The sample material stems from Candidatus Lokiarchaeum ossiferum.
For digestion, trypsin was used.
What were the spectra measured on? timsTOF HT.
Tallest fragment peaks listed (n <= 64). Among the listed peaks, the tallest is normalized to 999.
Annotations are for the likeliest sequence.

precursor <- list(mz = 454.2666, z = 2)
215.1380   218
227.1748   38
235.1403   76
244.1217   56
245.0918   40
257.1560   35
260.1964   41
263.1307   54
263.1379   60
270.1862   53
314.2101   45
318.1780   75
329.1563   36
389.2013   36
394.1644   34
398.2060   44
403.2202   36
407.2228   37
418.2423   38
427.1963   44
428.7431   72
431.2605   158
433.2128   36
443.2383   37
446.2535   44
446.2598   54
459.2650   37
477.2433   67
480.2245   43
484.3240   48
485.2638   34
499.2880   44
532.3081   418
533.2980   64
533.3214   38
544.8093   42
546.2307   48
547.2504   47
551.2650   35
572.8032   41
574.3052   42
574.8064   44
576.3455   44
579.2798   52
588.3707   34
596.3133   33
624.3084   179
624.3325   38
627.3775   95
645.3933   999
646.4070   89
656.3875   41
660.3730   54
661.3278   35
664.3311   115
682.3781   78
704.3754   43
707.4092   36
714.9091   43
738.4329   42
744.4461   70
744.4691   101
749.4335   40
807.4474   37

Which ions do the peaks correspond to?
215.14 = internal IT | 235.14 = a2 | 263.14 = b2 | 314.21 = internal VIT | 318.18 = y3 | 431.26 = y4 | 459.27 = b4-18 | 532.31 = y5 | 627.38 = y6-18 | 645.39 = y6 | 744.47 = y7

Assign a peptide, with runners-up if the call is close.
YVITIGNK [0.99]

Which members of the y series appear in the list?
y3, y4, y5, y6 and y7.

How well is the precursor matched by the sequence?
The error is +1.3 ppm, given a calculated m/z of 454.2660.